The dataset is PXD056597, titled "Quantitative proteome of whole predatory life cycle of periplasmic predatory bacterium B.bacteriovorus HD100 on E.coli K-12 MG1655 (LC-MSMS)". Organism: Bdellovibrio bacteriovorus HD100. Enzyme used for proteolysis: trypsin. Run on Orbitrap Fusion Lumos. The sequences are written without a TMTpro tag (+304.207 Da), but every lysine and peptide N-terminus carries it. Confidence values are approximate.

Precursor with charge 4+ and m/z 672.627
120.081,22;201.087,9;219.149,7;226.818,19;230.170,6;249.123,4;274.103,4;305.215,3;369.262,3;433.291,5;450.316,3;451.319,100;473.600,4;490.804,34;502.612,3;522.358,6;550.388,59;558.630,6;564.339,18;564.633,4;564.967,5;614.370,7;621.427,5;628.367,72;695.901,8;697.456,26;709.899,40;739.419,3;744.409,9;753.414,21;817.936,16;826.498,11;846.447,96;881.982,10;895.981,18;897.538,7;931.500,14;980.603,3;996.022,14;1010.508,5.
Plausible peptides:
#1 KQDFQYSEGVAEFVK, 99%
PTMs: only the fixed ones; Molecular formula: C105[13C]21H194N22[15N]6O35; Explained intensity: 85%; Backbone bonds with an ion: 14 of 14; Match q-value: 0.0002; Source protein: DNA gyrase subunit B (gyrB, Q6MRR8); Species: Bdellovibrio bacteriovorus
Ions assigned: 451.319 [y1], 846.447 [b9²⁺], 628.367 [b5²⁺], 550.388 [y2], 709.899 [b6²⁺], 490.804 [b3²⁺], 697.456 [y3], 120.081 [immonium F], 753.414 [b7²⁺], 895.981 [b10²⁺], 564.339 [b4²⁺], 817.936 [b8²⁺], 931.500 [b11²⁺], 996.022 [b12²⁺], 826.498 [y4], 744.409 [b7-H2O²⁺], 201.087 [internal-AE], 897.538 [y5], 433.291 [b2²⁺], 274.103 [internal-SEG], 305.215 [intact tag], 980.603 [b3], 369.262 [b1²⁺]